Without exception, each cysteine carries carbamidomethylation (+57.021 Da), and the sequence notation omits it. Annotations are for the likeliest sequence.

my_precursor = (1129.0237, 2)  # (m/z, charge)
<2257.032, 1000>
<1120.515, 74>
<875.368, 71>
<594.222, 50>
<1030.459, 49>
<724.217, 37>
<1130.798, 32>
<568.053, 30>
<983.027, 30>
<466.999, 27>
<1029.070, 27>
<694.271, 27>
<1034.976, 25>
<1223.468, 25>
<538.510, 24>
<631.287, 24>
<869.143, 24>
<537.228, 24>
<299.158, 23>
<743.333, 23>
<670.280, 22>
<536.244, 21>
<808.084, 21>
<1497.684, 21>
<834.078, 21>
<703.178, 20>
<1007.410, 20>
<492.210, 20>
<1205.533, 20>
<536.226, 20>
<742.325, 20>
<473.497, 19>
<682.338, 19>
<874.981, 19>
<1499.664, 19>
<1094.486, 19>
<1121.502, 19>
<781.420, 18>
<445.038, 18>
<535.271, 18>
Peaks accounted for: 682.338 -> y5, 1497.684 -> y12, 1034.976 -> y17++, 875.368 -> b8, 2257.032 -> parent
Assignment: TSQNSELN[Deamidated]NMQDLVEDYKK 0.75
Precursor neutral mass: 2256.033 Da

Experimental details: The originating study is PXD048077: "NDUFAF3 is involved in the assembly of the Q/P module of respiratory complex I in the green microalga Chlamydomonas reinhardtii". Species of origin: Chlamydomonas reinhardtii. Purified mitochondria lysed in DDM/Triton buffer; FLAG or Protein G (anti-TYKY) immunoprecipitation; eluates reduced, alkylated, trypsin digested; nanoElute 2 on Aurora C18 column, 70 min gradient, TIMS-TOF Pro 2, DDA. The sample: material: purified mitochondria; extract: immunoprecipitation eluate. Proteins were subjected to digestion with trypsin. The spectra were recorded on Q Exactive.